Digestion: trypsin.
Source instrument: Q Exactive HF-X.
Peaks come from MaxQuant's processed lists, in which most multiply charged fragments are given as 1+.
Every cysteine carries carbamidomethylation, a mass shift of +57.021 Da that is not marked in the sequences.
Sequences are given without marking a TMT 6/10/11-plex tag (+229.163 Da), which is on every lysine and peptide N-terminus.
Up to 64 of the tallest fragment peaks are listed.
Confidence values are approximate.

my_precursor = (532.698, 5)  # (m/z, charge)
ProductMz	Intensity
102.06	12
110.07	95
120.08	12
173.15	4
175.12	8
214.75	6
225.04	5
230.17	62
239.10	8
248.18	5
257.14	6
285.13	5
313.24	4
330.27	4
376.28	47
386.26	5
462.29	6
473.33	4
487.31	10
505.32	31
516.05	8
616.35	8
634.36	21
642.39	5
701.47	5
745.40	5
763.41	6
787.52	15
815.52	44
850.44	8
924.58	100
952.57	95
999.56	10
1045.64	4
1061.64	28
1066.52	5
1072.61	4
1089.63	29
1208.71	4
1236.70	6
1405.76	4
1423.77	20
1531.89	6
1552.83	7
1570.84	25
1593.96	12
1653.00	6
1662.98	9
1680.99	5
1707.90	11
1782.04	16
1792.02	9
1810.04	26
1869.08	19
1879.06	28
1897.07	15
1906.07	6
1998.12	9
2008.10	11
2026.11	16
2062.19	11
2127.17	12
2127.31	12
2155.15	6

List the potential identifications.
KNNHHFKSESEEEK
Posterior probability: 99%

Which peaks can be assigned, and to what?
102.06 → immonium E
110.07 → immonium H
120.08 → immonium F
230.17 → cleaved tag
257.14 → HF-CO internal
285.13 → HF internal
376.28 → y1
487.31 → y2-H2O
505.32 → y2
616.35 → y3-H2O
634.36 → y3
642.39 → HFK internal
701.47 → b2
745.40 → y4-H2O
763.41 → y4
787.52 → a3
815.52 → b3
850.44 → y5
924.58 → a4
952.57 → b4
1061.64 → a5
1066.52 → y7
1072.61 → b5-NH3
1089.63 → b5
1208.71 → a6
1236.70 → b6
1405.76 → y8-H2O
1423.77 → y8
1552.83 → y9-H2O
1570.84 → y9
1593.96 → b7
1653.00 → a8
1662.98 → b8-H2O
1680.99 → b8
1707.90 → y10
1782.04 → a9
1792.02 → b9-H2O
1810.04 → b9
1869.08 → a10
1879.06 → b10-H2O
1897.07 → b10
1998.12 → a11
2008.10 → b11-H2O
2026.11 → b11
2127.17 → a12
2155.15 → b12

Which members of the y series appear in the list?
y1, y2, y3, y4, y5, y7, y8, y9 and y10.

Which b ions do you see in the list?
b2, b3, b4, b5, b6, b7, b8, b9, b10, b11 and b12.